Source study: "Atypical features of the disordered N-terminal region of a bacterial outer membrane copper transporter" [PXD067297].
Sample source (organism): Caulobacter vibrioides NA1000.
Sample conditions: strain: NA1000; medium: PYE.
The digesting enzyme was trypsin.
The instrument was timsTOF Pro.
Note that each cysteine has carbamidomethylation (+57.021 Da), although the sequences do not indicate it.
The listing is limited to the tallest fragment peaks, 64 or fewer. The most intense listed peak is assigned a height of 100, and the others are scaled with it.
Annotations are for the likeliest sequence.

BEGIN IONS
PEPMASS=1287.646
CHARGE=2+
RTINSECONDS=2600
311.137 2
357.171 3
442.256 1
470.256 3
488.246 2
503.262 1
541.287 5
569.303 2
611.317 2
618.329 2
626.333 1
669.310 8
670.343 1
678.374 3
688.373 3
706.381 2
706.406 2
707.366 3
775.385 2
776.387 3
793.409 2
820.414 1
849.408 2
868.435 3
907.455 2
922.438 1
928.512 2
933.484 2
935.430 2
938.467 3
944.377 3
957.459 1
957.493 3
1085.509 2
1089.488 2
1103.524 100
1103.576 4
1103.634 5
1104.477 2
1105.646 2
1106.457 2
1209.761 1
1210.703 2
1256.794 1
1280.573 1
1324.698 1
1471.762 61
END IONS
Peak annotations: none made
Ranked matches: not identified